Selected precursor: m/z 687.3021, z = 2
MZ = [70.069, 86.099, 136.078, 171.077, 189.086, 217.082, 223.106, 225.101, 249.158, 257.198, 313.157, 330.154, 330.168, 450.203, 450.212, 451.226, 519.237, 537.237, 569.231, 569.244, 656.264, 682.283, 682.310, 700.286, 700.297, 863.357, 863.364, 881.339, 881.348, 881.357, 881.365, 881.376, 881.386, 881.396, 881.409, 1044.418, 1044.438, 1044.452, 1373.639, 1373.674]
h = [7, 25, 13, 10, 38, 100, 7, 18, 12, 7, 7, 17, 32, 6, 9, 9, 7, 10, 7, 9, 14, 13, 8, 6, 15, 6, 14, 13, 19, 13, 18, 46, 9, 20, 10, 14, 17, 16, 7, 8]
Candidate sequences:
- SEIYPQSHSYY (firm, 99%)
Formula: C63H84N14O21
Theoretical neutral mass: 1372.5935 Da
Precursor mass error: -2.8 ppm
Intensity explained: 50%
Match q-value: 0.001
Protein: B-cell differentiation antigen CD72 (CD72, P21854)
Neutral mass: 1372.590 Da
Peak labels: imm(L/I) at 86.099, imm(Y) at 136.078, a2 at 189.086, b2 at 217.082, b3 at 330.168, int PQSHS at 537.237, y4 at 569.231, y5 at 656.264, y7-H2O at 863.364, y7 at 881.376, y8 at 1044.438

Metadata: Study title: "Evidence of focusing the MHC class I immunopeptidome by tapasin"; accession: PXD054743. The biological source of the sample is Homo sapiens. Protease digestion: not performed. The mass spectrometer was TripleTOF 5600.